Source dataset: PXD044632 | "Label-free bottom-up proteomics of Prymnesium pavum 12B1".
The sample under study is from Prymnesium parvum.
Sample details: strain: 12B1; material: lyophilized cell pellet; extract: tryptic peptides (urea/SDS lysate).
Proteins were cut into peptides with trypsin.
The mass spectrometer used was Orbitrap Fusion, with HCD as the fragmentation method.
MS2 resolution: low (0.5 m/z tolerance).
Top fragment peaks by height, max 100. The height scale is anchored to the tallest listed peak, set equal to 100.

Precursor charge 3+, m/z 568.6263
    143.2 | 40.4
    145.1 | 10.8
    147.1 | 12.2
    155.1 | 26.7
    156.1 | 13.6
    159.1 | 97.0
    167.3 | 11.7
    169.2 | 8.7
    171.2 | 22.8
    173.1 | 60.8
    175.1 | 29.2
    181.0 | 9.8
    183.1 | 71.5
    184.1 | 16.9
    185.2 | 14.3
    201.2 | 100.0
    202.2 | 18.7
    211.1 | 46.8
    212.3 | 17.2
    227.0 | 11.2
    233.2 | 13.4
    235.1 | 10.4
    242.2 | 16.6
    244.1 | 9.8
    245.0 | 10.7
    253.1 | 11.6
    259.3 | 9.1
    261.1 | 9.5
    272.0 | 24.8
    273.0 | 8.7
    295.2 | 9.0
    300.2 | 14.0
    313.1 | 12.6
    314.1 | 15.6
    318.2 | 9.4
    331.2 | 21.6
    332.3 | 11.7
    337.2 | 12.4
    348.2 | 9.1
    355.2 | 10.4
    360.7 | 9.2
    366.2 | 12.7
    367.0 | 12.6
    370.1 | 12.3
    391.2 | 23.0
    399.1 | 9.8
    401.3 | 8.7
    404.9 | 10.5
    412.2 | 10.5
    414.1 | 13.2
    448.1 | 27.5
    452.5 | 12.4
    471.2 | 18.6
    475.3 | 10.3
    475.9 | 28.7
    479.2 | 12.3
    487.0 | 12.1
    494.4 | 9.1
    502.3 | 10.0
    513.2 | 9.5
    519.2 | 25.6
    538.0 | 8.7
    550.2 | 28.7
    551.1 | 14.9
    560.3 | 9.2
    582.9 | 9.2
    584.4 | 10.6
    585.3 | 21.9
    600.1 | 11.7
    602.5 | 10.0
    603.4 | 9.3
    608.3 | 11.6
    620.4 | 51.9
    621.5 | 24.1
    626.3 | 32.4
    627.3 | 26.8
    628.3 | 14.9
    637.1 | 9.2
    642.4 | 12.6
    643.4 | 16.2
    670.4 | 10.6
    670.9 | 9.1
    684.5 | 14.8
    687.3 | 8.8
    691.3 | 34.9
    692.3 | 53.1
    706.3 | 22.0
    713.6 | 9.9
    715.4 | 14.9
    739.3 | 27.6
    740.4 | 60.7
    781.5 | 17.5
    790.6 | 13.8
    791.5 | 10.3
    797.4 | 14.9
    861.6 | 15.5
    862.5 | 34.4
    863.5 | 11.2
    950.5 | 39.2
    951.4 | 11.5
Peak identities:
b_2: 201.2
a_2: 173.1
y_5: 620.4
y_6: 691.3
y_1: 175.1
y_3: 448.1
y_4: 519.2
b_3: 272.0
y_5 isotope: 621.5
b_8: 715.4
b_6-H2O: 513.2
Peptide call: AEATASAIQAVATAIC[+57.0215]R
Confidence in the match: very high
Elemental formula: C70H122N22O25S
Calculated mass: 1702.8672 Da
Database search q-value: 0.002
Protein: Band 7 domain-containing protein (AB1Y20_000736, A0AB34K7G4)
Location: 262-278
Neutral mass: 1702.857 Da